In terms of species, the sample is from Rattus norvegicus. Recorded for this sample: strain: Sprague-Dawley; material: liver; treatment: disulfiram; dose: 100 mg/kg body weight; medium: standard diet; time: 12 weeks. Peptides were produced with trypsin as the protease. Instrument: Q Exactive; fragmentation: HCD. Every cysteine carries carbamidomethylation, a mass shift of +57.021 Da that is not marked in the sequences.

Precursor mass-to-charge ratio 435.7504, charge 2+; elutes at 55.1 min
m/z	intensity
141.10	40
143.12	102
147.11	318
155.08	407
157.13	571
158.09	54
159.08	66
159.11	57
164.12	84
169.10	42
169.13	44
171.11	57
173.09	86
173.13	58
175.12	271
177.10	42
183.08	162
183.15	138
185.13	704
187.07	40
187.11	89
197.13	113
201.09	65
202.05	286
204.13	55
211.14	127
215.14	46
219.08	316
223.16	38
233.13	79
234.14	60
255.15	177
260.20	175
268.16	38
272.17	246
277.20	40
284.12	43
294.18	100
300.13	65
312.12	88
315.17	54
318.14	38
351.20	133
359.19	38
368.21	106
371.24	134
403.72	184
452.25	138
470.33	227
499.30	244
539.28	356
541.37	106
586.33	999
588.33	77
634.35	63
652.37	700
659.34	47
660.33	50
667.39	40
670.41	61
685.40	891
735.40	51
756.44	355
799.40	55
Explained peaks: 147.11 -> y1 | 173.09 -> a2 | 183.08 -> b2-18 | 201.09 -> b2 | 260.20 -> y2 | 312.12 -> b3-18 | 470.33 -> y4 | 541.37 -> y5 | 670.41 -> y6
Matches: {"EAEAPILK": "probable, 90%"}
Modifications: none; Precursor mass error: +0.5 ppm; Bonds covered: 5 of 7; From protein: Apoptotic chromatin condensation inducer in the nucleus (Acin1, E9PST5); Location: 295-302; Order taken from the database: E1-A2, P5-I6
Likely also present: LAVSQVPR (2+, m/z 435.26): 175.12 -> y1 | 185.13 -> b2 | 272.17 -> y2 | 371.24 -> y3 | 499.30 -> y4 | 586.33 -> y5 | 685.40 -> y6 | 756.44 -> y7